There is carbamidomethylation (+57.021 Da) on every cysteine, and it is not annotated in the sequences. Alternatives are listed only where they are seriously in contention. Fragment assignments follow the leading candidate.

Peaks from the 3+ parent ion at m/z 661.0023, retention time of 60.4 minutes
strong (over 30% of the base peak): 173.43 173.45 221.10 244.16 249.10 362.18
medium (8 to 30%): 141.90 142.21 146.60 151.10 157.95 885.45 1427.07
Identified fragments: y2 at 244.16, y7 at 885.45, b2 at 249.10, b3 at 362.18, a2 at 221.10
Candidate peptides: {"[Gln->pyro-Glu]-QHLLEINHQEQQQQPK": "90%"}
Elemental formula: C85H133N27O28; Theoretical neutral mass: 1979.9813 Da; Intensity explained: 55%; Backbone bonds with an ion: 4 of 15; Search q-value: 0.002; Protein: WD repeat-containing protein 62 (Wdr62, Q3U3T8); Protein positions: 754-769; Order taken from the database: Q1-H2, L4-Q9, E10-Q14, P15-K16

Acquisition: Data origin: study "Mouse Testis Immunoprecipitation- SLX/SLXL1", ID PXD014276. Species: Mus musculus. Recorded for this sample: material: testis lysate; treatment: SLX/SLXL1 antibody immunoprecipitation. Protease used: trypsin. Fragmentation = HCD.